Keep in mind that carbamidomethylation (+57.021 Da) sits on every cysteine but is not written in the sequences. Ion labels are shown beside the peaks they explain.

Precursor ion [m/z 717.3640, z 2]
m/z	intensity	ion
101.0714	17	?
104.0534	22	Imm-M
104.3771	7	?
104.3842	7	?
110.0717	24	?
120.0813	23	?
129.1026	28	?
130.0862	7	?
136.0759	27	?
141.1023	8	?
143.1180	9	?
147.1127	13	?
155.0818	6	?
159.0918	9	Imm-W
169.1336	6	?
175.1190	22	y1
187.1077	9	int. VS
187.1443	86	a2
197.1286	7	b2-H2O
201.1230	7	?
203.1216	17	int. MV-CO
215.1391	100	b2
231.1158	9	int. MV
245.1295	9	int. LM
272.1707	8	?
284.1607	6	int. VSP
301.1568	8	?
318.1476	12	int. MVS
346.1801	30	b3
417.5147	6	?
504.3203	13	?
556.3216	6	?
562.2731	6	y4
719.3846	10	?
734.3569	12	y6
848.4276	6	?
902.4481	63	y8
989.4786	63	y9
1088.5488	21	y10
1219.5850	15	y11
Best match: TLMVSPATASNWR (prob. 99%)
Modifications: none
Molecular formula: C62H100N18O19S
Precursor error: +0.1 ppm
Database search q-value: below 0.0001
Protein match: 3-hydroxyacyl-CoA dehydrogenase, NAD binding domain protein (L490_4408, A0ABR4RMZ7)
Organism: Bordetella bronchiseptica
Neutral mass: 1432.713 Da
Residues whose order the peaks leave open: T1-L2, P6-A7, T8-A9, S10-W12

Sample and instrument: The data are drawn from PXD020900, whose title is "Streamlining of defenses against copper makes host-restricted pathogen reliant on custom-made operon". Sample from Bordetella bronchiseptica. The enzyme used for digestion was trypsin. These spectra were measured on Q Exactive.